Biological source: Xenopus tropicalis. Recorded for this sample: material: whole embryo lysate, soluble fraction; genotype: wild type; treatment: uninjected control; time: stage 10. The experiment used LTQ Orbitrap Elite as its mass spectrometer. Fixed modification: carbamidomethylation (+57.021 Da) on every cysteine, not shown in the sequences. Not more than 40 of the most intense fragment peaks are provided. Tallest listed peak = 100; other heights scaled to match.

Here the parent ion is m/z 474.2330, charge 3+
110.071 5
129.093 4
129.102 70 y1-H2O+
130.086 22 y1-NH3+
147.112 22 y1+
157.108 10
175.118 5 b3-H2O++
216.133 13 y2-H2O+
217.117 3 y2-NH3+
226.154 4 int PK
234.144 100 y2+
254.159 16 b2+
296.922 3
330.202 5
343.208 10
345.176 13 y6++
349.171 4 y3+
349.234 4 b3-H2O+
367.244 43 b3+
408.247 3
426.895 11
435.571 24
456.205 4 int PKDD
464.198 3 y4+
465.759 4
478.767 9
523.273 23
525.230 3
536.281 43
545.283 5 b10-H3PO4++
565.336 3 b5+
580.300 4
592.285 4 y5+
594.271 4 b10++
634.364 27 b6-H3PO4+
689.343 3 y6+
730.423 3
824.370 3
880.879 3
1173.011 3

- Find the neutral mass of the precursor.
  Evaluating 3 × (m/z − 1.00728) gives 1419.677 Da.

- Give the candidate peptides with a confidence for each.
  RPLPTS[Phospho]PKDDSK
How sure: good

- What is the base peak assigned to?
  Identity of m/z 234.144: y2+ - the last 2 residues (SK), charge 1+.

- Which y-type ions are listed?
  y1, y2, y3, y4, y5 and y6.

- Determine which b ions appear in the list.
  b2, b3, b5 and b10.